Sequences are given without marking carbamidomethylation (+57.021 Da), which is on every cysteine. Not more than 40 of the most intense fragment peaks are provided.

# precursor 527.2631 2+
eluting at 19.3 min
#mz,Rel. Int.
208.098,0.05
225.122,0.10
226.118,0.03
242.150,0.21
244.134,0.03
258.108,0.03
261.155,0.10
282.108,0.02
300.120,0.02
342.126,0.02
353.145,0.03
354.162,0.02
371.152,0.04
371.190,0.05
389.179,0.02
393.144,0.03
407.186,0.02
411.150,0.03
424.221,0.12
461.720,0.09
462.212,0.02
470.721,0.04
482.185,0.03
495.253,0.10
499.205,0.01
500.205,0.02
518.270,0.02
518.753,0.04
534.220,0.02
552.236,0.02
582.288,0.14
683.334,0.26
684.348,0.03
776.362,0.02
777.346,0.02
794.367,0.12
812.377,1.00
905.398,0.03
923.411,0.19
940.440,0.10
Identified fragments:
225.122 → b2-NH3
242.150 → b2
244.134 → y2-NH3
258.108 → internal QE
261.155 → y2
354.162 → b3-NH3
371.190 → b3
407.186 → y3-NH3
424.221 → y3
461.720 → y8-H2O^2
462.212 → y8-NH3^2
470.721 → y8^2
495.253 → y4
518.753 → p-NH3^2
582.288 → y5
683.334 → y6
794.367 → y7-H2O
812.377 → y7
923.411 → y8-NH3
940.440 → y8
First choice: LQETSAYNK, probability 0.99
PTMs: none; Molecular formula: C45H72N12O17; Monoisotopic mass: 1052.5138 Da; Matched intensity: 85%; Order not fixed by the main ion series: N8-K9

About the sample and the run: Derived from Oncorhynchus mykiss. Sample conditions: material: posterior intestinal mucosa; treatment: Yersinia ruckeri biotype 2 (A7959-11) bath exposure; time: 3 days post exposure; extract: FASP tryptic digest. The peptides result from digestion with trypsin. The experiment used TripleTOF 5600 as its mass spectrometer.